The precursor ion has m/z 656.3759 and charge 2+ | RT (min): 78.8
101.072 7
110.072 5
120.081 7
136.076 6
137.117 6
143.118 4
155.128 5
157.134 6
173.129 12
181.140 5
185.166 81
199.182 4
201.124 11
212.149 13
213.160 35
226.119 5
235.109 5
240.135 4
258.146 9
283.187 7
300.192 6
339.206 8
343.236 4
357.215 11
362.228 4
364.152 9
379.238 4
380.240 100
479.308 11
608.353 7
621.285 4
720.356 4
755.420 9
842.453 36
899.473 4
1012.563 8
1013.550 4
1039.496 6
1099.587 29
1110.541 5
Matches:
1) VLSGISFEVPAGK[Label:13C(6)15N(2)], 99%
Modifications: a heavy SILAC label on K13; Formula: C54[13C]6H98N12[15N]2O18; Precursor error: +3.6 ppm; Intensity explained: 86%; Cleavages seen: 11 of 12; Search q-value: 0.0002; Protein: Iron-sulfur clusters transporter ABCB7, mitochondrial (ABCB7, O75027); Protein positions: 487-499; Taxon: Homo sapiens
Marked peaks: immonium F at 120.08, y1-H2O at 137.12, y1 at 155.13, int LS-CO at 173.13, a2 at 185.17, int LS at 201.12, y2 at 212.15, b2 at 213.16, int PAG at 226.12, int SF at 235.11, int LSG-H2O at 240.14, int LSG at 258.15, y3 at 283.19, b3 at 300.19, b4-H2O at 339.21, b4 at 357.22, y4-H2O at 362.23, int SFE at 364.15, y4 at 380.24, y5 at 479.31, y6 at 608.35, y7 at 755.42, y8 at 842.45, y10 at 1012.56, y11 at 1099.59

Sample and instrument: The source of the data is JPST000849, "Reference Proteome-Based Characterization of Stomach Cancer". In terms of species, the sample is from Homo sapiens. The sample: strain: SNU-16; material: cells; health: stomach cancer; fraction: fraction 6. Proteolysis: trypsin. Precursors were fragmented using HCD; instrument: Q Exactive.